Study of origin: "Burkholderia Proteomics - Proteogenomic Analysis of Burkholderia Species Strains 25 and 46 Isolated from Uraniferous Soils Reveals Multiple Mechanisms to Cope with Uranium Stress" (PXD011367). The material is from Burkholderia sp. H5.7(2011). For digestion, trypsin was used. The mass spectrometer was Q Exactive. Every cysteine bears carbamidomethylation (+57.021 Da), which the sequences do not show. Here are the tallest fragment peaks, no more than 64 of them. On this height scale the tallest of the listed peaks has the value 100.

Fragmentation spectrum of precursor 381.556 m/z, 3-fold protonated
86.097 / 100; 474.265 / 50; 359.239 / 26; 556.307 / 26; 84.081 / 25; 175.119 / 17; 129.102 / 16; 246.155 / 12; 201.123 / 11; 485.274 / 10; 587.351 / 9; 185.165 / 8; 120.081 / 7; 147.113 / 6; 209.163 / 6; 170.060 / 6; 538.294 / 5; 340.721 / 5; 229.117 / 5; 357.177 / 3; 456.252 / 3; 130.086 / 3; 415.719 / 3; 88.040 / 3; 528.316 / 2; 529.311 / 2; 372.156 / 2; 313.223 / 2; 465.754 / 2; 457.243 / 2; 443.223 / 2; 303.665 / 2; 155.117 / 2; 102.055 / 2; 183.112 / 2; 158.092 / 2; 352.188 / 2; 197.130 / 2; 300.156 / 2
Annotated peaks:
  84.081 imm K-17
  86.097 imm L/I
  88.040 imm D
  158.092 y_1-17
  175.119 y_1
  183.112 b_2-17
  201.123 int(ID-28)
  229.117 int(ID)
  246.155 y_2
  300.156 int(AID)
  313.223 b_3
  357.177 int(AIDG)
  359.239 y_3
  415.719 y_8^2
  456.252 y_4-18
  457.243 y_4-17
  474.265 y_4
  485.274 b_5
  528.316 a_6
  538.294 b_6-18
  556.307 b_6
  587.351 y_5
Potential peptides:
1. KAIDGAIDLAR [very strong]
Modifications: none
Calculated mass: 1141.6455 Da
Explained intensity: 81%
Cleavages seen: 7 of 10
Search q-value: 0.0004
Neutral mass: 1141.646 Da
Order not shown by the fragments: K1-I3, D4-G5